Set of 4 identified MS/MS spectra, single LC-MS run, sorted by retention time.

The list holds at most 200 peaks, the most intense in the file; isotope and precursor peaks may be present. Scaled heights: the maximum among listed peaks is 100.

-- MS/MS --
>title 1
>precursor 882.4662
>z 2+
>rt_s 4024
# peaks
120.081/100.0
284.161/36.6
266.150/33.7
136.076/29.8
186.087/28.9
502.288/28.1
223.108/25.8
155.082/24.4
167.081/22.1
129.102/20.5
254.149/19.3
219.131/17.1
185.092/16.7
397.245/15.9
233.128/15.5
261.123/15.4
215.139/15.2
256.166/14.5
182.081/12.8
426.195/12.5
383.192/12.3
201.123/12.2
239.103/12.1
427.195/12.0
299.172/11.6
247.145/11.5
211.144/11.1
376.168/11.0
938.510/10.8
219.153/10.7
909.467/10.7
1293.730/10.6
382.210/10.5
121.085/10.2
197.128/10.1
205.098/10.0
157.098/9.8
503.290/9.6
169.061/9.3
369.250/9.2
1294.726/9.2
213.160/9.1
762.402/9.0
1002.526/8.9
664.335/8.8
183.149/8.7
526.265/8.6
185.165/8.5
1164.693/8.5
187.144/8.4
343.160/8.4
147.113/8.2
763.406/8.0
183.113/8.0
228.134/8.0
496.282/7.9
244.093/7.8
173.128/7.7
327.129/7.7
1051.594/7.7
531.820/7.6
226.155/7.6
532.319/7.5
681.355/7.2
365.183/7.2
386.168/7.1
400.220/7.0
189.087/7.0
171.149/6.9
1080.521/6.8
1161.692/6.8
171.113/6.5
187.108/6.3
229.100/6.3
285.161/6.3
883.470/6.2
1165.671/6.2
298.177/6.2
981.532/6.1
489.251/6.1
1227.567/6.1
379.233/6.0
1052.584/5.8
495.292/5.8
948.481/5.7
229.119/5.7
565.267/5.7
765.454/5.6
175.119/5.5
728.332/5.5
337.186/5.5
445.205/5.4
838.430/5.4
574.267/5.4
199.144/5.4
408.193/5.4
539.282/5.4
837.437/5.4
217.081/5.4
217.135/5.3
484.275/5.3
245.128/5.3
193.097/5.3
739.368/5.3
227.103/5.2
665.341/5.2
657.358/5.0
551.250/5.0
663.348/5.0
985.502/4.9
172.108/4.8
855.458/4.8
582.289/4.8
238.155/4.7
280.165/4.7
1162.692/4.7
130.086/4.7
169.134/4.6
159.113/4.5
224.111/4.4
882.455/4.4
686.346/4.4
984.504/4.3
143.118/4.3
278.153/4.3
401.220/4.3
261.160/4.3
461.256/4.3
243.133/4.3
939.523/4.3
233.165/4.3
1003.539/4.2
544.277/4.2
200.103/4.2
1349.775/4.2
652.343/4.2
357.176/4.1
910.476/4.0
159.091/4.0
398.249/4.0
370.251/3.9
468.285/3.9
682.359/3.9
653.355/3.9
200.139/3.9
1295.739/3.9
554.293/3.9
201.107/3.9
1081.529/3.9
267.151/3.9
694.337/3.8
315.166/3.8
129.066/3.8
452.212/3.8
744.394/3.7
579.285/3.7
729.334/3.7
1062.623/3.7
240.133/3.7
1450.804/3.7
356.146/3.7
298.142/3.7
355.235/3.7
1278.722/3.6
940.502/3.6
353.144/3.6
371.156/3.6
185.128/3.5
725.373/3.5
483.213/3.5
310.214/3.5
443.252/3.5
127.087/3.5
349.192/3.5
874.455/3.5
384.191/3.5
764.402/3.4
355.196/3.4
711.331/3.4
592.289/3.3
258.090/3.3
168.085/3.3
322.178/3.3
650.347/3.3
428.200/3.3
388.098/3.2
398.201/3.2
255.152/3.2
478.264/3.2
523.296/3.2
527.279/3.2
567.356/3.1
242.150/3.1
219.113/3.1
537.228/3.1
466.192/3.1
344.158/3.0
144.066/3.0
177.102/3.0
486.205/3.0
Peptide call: GQLTIDQVFPYPSVLS - high
Ions assigned:
m/z 219.131: y2
m/z 502.288: y5
m/z 762.402: y7
m/z 909.467: y8
m/z 186.087: b2
m/z 299.172: b3
m/z 400.220: b4
m/z 855.458: b8
m/z 1002.526: b9
m/z 201.123: y2-H2O
m/z 484.275: y5-H2O
m/z 744.394: y7-H2O
m/z 169.061: b2-NH3
m/z 382.210: b4-H2O
m/z 383.192: b4-NH3
m/z 495.292: b5-H2O
m/z 496.282: b5-NH3
m/z 739.368: b7-NH3
m/z 837.437: b8-H2O
m/z 838.430: b8-NH3
m/z 984.504: b9-H2O
m/z 985.502: b9-NH3
m/z 266.150: int. PSV-H2O
m/z 284.161: int. PSV
m/z 343.160: int. DQV
m/z 357.176: int. IDQ
m/z 397.245: int. PSVL
m/z 408.193: int. FPY
m/z 443.252: int. LTID
m/z 445.205: int. PYPS
m/z 544.277: int. PYPSV
m/z 657.358: int. PYPSVL
m/z 120.081: Imm-F
m/z 136.076: Imm-Y
m/z 121.085: Imm-F 13C
m/z 267.151: int. PSV-H2O 13C
m/z 384.191: b4-NH3 13C
m/z 398.249: int. PSVL 13C
m/z 503.290: y5 13C
m/z 763.406: y7 13C
m/z 910.476: y8 13C

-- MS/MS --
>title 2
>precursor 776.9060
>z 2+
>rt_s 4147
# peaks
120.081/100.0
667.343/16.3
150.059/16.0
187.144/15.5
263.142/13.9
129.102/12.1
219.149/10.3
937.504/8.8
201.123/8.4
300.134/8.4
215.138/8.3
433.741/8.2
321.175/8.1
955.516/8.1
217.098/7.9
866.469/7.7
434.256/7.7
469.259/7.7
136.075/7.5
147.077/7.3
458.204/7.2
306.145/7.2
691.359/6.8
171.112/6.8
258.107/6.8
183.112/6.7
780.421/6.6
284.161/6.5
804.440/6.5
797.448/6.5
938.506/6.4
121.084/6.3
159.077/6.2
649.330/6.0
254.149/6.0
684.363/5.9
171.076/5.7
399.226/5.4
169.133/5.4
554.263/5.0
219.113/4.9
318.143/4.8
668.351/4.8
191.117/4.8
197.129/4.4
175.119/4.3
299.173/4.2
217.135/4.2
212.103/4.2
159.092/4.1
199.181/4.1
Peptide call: LGNTQGIISAFSTIM - high
Ions assigned:
m/z 150.059: y1
m/z 263.142: y2
m/z 171.112: b2
m/z 684.363: b7
m/z 797.448: b8
m/z 955.516: b10
m/z 667.343: b7-NH3
m/z 780.421: b8-NH3
m/z 866.469: b9-H2O
m/z 937.504: b10-H2O
m/z 159.077: int. SA
m/z 183.112: int. IS-H2O
m/z 187.144: int. TI-CO
m/z 191.117: int. AF-CO
m/z 197.129: int. TI-H2O
m/z 201.123: int. IS
m/z 215.138: int. TI
m/z 219.113: int. AF
m/z 299.173: int. QGI
m/z 306.145: int. SAF
m/z 120.081: Imm-F
m/z 121.084: Imm-F 13C
m/z 668.351: b7-NH3 13C
m/z 938.506: b10-H2O 13C

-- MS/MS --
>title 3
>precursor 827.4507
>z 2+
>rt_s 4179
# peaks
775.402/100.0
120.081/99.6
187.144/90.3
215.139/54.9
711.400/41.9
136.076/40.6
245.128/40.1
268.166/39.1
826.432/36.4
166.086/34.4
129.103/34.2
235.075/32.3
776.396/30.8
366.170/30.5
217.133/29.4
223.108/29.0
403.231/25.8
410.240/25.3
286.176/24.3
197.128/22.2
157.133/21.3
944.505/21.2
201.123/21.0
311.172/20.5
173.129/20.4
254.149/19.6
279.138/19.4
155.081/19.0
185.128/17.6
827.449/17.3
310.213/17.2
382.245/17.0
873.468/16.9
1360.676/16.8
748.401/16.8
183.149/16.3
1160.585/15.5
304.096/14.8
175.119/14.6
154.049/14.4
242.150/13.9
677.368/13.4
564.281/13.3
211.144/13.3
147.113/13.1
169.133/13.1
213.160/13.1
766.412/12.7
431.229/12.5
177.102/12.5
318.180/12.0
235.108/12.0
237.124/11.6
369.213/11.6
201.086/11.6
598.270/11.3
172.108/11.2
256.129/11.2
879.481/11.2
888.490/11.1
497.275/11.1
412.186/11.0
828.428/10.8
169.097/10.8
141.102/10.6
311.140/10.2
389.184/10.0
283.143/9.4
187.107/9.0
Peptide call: ALTYFVALPGVGVSM[+15.9949]L - high
Ions assigned:
m/z 279.138: y2
m/z 366.170: y3
m/z 775.402: y8
m/z 888.490: y9
m/z 185.128: b2
m/z 286.176: b3
m/z 766.412: b7
m/z 215.139: y2-CH4SO
m/z 711.400: y8-CH4SO
m/z 268.166: b3-H2O
m/z 431.229: b4-H2O
m/z 677.368: b6-H2O
m/z 748.401: b7-H2O
m/z 157.133: a2
m/z 827.449: prec 2+
m/z 254.149: int. PGV
m/z 311.172: int. PGVG
m/z 318.180: int. FVA
m/z 410.240: int. PGVGV
m/z 412.186: int. TYF
m/z 497.275: int. PGVGVS
m/z 120.081: Imm-F
m/z 136.076: Imm-Y

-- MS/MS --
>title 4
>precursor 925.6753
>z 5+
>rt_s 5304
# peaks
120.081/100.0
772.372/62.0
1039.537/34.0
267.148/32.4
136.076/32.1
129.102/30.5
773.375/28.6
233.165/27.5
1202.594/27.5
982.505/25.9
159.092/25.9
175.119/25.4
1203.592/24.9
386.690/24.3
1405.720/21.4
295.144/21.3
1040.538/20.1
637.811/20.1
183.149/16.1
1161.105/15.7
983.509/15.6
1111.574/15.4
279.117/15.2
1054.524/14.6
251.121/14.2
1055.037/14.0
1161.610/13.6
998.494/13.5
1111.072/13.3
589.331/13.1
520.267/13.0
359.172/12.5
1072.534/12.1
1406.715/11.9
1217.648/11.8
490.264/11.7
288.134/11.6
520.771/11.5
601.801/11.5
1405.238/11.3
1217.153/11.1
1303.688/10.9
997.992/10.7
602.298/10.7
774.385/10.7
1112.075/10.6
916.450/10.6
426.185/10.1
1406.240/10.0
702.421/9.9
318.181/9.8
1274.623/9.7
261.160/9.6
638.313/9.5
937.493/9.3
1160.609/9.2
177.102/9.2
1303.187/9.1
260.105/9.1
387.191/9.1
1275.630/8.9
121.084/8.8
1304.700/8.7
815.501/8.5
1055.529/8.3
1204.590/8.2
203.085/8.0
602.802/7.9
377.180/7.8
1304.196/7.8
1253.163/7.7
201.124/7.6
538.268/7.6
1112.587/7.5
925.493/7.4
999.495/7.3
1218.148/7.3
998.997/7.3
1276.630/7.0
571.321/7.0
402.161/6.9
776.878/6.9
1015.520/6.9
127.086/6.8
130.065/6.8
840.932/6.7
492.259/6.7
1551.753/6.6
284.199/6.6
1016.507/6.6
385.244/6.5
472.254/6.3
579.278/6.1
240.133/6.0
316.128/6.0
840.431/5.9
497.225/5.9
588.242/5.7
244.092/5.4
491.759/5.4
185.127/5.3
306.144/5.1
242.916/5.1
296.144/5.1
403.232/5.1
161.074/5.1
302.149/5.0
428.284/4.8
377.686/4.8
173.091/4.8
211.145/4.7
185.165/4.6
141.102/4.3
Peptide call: GTNEWKTVVGMAMFFIGFTALVLIWEKSYVYGPIPHTFDR selected as M+3 - very high
Ions assigned:
m/z 175.119: y1
m/z 538.268: y4
m/z 772.372: y6
m/z 386.690: y6 2+
m/z 982.505: y8
m/z 491.759: y8 2+
m/z 1039.537: y9
m/z 520.267: y9 2+
m/z 1202.594: y10
m/z 601.801: y10 2+
m/z 1551.753: y13
m/z 840.431: y14 2+
m/z 997.992: y16 2+
m/z 1054.524: y17 2+
m/z 1111.072: y18 2+
m/z 1160.609: y19 2+
m/z 1217.153: y20 2+
m/z 1303.187: y22 2+
m/z 1405.238: y24 2+
m/z 402.161: b4
m/z 588.242: b5
m/z 916.450: b8
m/z 1015.520: b9
m/z 1072.534: b10
m/z 1274.623: b12
m/z 637.811: b12 2+
m/z 776.878: b14 2+
m/z 173.091: int. TA
m/z 183.149: int. PI-CO
m/z 185.127: int. AL
m/z 201.124: int. TV
m/z 203.085: int. MA
m/z 211.145: int. PI
m/z 233.165: int. FI-CO
m/z 244.092: int. NE
m/z 251.121: int. MF-CO
m/z 260.105: int. GMA
m/z 261.160: int. FI
m/z 267.148: int. FF-CO
m/z 279.117: int. MF
m/z 284.199: int. ALV
m/z 288.134: int. EW-CO
m/z 295.144: int. FF
m/z 306.144: int. GFT
m/z 316.128: int. EW
m/z 318.181: int. FIG
m/z 359.172: int. VGMA
m/z 377.180: int. GFTA
m/z 385.244: int. TALV
m/z 426.185: int. MFF
m/z 428.284: int. KTVV
m/z 497.225: int. AMFF
m/z 120.081: Imm-F
m/z 136.076: Imm-Y
m/z 159.092: Imm-W
m/z 121.084: Imm-F 13C
m/z 296.144: int. FF 13C
m/z 387.191: y6 2+ 13C
m/z 492.259: y8 2+ 13C
m/z 520.771: y9 2+ 13C
m/z 602.298: y10 2+ 13C
m/z 602.802: y10 2+ 13C2
m/z 638.313: b12 2+ 13C
m/z 773.375: y6 13C
m/z 774.385: y6 13C2
m/z 840.932: y14 2+ 13C
m/z 983.509: y8 13C
m/z 998.494: y16 2+ 13C
m/z 998.997: y16 2+ 13C2
m/z 999.495: y16 2+ 13C3
m/z 1040.538: y9 13C
m/z 1111.574: y18 2+ 13C
m/z 1112.075: y18 2+ 13C2
m/z 1161.105: y19 2+ 13C
m/z 1161.610: y19 2+ 13C2
m/z 1203.592: y10 13C
m/z 1204.590: y10 13C2
m/z 1217.648: y20 2+ 13C
m/z 1218.148: y20 2+ 13C2
m/z 1275.630: b12 13C
m/z 1276.630: b12 13C2
m/z 1303.688: y22 2+ 13C
m/z 1304.196: y22 2+ 13C2
m/z 1304.700: y22 2+ 13C3

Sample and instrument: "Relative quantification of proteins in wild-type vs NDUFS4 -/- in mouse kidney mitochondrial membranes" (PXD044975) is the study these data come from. The sample is from Mus musculus. The study examines how loss of complex I subunit NDUFS4, in a mouse model of Leigh syndrome, affects complex I structure, assembly and function. This dataset gives label-free relative quantification of proteins in kidney mitochondrial membranes from wild-type and ndufs4 knockout littermates, with repeated injections of one sample per genotype. Conditions of this sample: material: kidney mitochondrial membranes; genotype: wild type; health: healthy; time: age 4-5 weeks. The peptides result from digestion with trypsin. Tandem mass spectra were obtained on Q Exactive HF by means of HCD fragmentation.